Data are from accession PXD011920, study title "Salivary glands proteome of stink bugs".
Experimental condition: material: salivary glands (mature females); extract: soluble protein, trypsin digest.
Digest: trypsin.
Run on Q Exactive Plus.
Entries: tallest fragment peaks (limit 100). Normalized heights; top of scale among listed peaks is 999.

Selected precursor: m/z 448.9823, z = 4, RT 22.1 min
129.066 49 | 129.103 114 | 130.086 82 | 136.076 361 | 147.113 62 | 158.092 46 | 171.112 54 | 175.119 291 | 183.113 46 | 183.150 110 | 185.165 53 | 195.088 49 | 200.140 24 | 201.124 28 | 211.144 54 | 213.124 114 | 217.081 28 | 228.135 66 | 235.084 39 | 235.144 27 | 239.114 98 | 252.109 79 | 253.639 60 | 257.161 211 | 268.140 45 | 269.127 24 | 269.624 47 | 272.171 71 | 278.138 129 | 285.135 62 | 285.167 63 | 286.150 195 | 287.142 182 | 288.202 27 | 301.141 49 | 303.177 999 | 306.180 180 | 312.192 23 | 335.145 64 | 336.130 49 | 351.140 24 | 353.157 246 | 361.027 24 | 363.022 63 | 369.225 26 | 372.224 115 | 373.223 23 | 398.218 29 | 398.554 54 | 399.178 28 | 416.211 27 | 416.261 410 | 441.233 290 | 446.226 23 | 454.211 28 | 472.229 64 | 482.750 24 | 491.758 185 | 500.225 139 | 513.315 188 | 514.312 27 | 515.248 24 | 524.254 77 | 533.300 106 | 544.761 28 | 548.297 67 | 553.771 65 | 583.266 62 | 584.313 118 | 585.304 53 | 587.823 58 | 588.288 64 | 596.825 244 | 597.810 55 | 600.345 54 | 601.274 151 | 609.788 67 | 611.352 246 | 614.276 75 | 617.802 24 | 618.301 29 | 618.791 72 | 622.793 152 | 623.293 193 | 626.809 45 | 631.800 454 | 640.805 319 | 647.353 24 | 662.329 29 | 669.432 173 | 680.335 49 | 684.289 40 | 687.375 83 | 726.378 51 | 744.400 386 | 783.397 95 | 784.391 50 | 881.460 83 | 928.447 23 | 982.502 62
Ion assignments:
- 175.119: y1+
- 303.177: y2+
- 416.261: y3+
- 513.315: y4+
- 257.161: y4++
- 600.345: y5+
- 687.375: y6+
- 744.400: y7+
- 881.460: y8+
- 441.233: y8++
- 982.502: y9+
- 491.758: y9++
- 548.297: y10++
- 596.825: y11++
- 398.218: y11+++
- 647.353: y12++
- 353.157: b3+
- 500.225: b4+
- 601.274: b5+
- 301.141: b5++
- 553.771: b10++
- 640.805: b12++
- 158.092: y1-NH3+
- 285.167: y2-H2O+
- 286.150: y2-NH3+
- 482.750: y9-H2O++
- 587.823: y11-H2O++
- 335.145: b3-H2O+
- 336.130: b3-NH3+
- 583.266: b5-H2O+
- 588.288: b11-H2O++
- 631.800: b12-H2O++
- 472.229: a4+
- 183.150: int PL-CO
- 195.088: int HG
- 211.144: int PL
- 239.114: int TH
- 252.109: int NH
- 285.135: int HF
- 312.192: int TPL
- 399.178: int NHF
Top candidate: TNHFTPLTHGSSPLQR
ID confidence: 0.99
Other contenders: nothing close
Calculated monoisotopic mass: 1791.9016 Da; Error: -0.9 ppm; Explained intensity: 60%; Bonds covered: 13 of 15; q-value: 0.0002; Measured neutral mass: 1791.900 Da